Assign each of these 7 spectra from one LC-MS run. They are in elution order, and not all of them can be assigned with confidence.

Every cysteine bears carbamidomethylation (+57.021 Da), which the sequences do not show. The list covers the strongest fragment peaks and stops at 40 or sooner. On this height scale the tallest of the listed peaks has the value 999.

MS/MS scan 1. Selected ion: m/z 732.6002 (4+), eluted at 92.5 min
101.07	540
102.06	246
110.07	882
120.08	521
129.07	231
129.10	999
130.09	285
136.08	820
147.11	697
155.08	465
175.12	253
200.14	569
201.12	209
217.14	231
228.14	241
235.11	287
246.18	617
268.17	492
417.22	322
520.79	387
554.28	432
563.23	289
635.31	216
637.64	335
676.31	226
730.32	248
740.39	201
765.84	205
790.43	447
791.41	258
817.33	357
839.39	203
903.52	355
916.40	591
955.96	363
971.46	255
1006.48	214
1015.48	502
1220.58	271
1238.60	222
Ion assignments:
y1 +R 175.12
y4 +GAN 417.22
y5 +H 554.28
y7 +SV 740.39
y9 +CA 971.46
y14(2+) 730.32
y15(2+) +A 765.84
y19(2+) 955.96
y19(3+) 637.64
b8 817.33
b9 +V 916.40
b10 +V 1015.48
int PGL 268.17
Imm-E 102.06
Imm-H 110.07
Suggested sequence: KSADGNDEVVPGLLACGEAACASVHGANR as its M+2 isotope
Chance of being right: 0.90
Precursor neutral mass: 2926.372 Da (M+2 peak)

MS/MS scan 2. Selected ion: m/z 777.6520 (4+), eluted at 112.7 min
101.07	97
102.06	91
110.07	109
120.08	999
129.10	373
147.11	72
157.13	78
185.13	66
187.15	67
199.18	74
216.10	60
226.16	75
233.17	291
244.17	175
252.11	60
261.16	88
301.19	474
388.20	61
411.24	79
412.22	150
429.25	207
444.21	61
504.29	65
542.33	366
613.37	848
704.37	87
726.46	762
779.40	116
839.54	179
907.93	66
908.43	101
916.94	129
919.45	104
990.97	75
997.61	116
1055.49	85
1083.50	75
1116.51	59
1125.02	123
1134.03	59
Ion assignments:
y1 +K 147.11
y2 +P 244.17
y3 +G 301.19
y4 +Q 429.25
y5 +I 542.33
y6 +A 613.37
y7 +L 726.46
y8 +L 839.54
y10 +GT 997.61
b2 +FI 261.16
b4 +KD 504.29
b6 +EA 704.37
b8 +SQ 919.45
b16(2+) 916.94
b19(2+) +FEG 1083.50
b20(2+) +T 1134.03
y1-H2O 129.10
y2-H2O 226.16
y4-H2O 411.24
y4-NH3 412.22
b16-H2O(2+) 907.93
b16-NH3(2+) 908.43
b20-H2O(2+) 1125.02
a2 233.17
int LA-CO 157.13
int LA 185.13
int SQ 216.10
int NH 252.11
int KDEA 444.21
Imm-Q 101.07
Imm-E 102.06
Imm-H 110.07
Imm-F 120.08
Suggested sequence: FIKDEASQFNSVNHNTFEGTLLAIQGPK as its M+2 isotope
Chance of being right: 0.99
Precursor neutral mass: 3106.579 Da (M+2 peak)

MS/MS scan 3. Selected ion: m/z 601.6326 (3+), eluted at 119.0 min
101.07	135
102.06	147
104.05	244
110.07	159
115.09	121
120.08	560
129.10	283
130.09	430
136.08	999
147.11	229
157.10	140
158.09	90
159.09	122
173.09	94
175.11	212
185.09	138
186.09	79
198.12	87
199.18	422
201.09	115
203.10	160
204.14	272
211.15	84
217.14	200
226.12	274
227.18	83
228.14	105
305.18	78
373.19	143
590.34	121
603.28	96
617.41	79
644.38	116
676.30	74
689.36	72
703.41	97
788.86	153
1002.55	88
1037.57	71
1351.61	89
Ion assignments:
y1 +K 147.11
y2 +G 204.14
y3 +T 305.18
y5 +FE(+21.98) 603.28
y12 1351.61
y12(2+) 676.30
y14(2+) +PQ 788.86
b2 +II 227.18
y1-H2O 129.10
y1-NH3 130.09
a2 199.18
int PQF 373.19
Imm-Q 101.07
Imm-M 104.05
Imm-F 120.08
Suggested sequence: IIPQFMLQGGDFETGK and a sodium ion in place of a proton (+21.982 Da), position not fixed by the fragments
Chance of being right: 0.40
Lower-ranked matches: other (0.60)
Precursor neutral mass: 1801.876 Da

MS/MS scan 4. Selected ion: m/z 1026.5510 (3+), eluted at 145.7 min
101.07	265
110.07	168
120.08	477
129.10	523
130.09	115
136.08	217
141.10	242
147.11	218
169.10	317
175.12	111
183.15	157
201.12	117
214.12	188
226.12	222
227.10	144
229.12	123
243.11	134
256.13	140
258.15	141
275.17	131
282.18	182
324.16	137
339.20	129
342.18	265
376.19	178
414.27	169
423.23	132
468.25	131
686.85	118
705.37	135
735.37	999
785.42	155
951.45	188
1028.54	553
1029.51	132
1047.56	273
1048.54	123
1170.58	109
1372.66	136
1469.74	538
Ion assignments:
y1 +K 147.11
y2 +Q 275.17
y6 705.37
y12(2+) 686.85
y13 +P 1469.74
y13(2+) 735.37
y1-H2O 129.10
y1-NH3 130.09
y2-NH3 258.15
y9-H2O 1029.51
int ASP 256.13
int PAL 282.18
int PPE 324.16
int PQL 339.20
int EFV 376.19
int PPEV 423.23
int PQLE 468.25
Imm-Q 101.07
Imm-F 120.08
Suggested sequence: LVGNPQLEFVASPALAPPEVQVDADLMQK as its M+1 isotope
Chance of being right: 0.55
Lower-ranked matches: other (0.45)
Precursor neutral mass: 3076.631 Da (M+1 peak)

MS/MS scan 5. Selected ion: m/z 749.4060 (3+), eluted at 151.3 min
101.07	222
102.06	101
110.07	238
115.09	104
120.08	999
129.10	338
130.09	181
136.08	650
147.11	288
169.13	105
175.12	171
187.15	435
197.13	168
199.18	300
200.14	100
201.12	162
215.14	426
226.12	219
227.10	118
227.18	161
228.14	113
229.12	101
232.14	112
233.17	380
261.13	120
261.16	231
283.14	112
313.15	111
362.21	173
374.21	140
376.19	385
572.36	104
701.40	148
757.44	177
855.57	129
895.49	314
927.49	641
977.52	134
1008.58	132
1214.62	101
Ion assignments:
y1 +R 175.12
y2 +G 232.14
y6 701.40
y8 +PE 927.49
b2 +TL 215.14
b3 +F 362.21
b2-H2O 197.13
a2 187.15
int LI-CO 199.18
int IN-CO 200.14
int SL 201.12
int PQ 226.12
int PE 227.10
int LI 227.18
int IN 228.14
int LF-CO 233.17
int PY 261.13
int LF 261.16
int PQS 313.15
int PYL 374.21
Imm-Q 101.07
Imm-E 102.06
Imm-F 120.08
Imm-Y 136.08
Suggested sequence: TLFAPYLPQSSLPELINEGR as its M+1 isotope
Chance of being right: 0.90
Precursor neutral mass: 2245.196 Da (M+1 peak)

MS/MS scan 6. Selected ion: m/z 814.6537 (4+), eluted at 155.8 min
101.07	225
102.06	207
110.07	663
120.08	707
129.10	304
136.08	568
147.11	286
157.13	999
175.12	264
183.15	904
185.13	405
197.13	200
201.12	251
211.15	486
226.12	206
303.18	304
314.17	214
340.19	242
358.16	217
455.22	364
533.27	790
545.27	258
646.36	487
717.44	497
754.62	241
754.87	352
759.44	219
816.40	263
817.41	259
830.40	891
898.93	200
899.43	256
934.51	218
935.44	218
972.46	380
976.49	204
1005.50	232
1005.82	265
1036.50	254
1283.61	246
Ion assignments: nothing assigned
Suggested sequence: unknown
Precursor neutral mass: 3254.586 Da

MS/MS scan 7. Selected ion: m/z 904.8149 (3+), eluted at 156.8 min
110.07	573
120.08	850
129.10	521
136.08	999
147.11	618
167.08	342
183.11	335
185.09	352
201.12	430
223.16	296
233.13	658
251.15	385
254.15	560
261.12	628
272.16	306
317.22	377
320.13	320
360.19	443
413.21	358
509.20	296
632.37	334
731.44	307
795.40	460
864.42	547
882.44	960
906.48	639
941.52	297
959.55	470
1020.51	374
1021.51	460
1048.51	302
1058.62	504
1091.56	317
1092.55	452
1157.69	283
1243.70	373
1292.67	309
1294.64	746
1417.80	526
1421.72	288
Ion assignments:
y1 +K 147.11
y3 +AV 317.22
y6 +SEV 632.37
y7 +V 731.44
y9 +DL 959.55
y10 +V 1058.62
y11 +V 1157.69
y13 +PY 1417.80
b2 +HI 251.15
b8 795.40
b9 +S 882.44
b13 1294.64
y1-H2O 129.10
b9-H2O 864.42
b11-H2O 1048.51
a2 223.16
int SP-H2O 167.08
int LS-H2O 183.11
int SP 185.09
int LS 201.12
int PY-CO 233.13
int IAS-H2O 254.15
int PY 261.12
int IAS 272.16
int PYV 360.19
int PSVE 413.21
Imm-H 110.07
Imm-Y 136.08
Suggested sequence: HIASTN(+0.98)GLSPSVEPYVVDLVSEVAVK as its M+1 isotope
Chance of being right: 0.90
Precursor neutral mass: 2711.423 Da (M+1 peak)

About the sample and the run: The sample analysed here came from Candida albicans. Peptides were produced with trypsin as the protease. Instrument and fragmentation method: LTQ Orbitrap Elite, HCD.